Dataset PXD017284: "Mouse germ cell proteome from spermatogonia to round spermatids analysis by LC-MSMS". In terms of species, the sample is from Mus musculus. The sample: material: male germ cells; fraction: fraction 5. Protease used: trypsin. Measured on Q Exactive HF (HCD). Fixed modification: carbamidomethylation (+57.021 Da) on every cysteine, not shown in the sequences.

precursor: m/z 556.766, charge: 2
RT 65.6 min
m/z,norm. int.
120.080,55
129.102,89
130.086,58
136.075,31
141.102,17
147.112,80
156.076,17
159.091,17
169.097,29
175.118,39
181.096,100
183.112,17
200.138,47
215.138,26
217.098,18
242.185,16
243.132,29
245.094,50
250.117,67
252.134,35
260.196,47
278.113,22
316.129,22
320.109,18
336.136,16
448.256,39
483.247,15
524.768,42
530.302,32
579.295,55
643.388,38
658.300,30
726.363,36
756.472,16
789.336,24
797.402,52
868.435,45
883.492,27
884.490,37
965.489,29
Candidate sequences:
1. M(ox)PAAFMGMLK - high, 99%
Mods: oxidation on M1
Theoretical neutral mass: 1111.5228 Da
Matched intensity: 69%
Cleavages seen: 8 of 9
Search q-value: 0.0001
Source protein: Prostaglandin reductase 1 (Ptgr1, Q91YR9)
Location: 309-318
Neutral mass: 1111.517 Da
Order not shown by the fragments: G7-M8
Annotated peaks:
- 147.112: y1
- 260.196: y2
- 448.256: y4
- 579.295: y5
- 726.363: y6
- 797.402: y7
- 868.435: y8
- 965.489: y9
- 483.247: y9^2
- 245.094: b2
- 316.129: b3
- 129.102: y1-H2O
- 130.086: y1-NH3
- 242.185: y2-H2O
- 181.096: b2-CH4SO
- 252.134: b3-CH4SO
- 658.300: b7-CH4SO
- 789.336: b8-CH4SO
- 217.098: a2
- 524.768: p-CH4SO^2
- 141.102: internal PA-CO
- 169.097: internal PA
- 320.109: internal MGM
- 336.136: internal FMG
- 120.080: imm(F)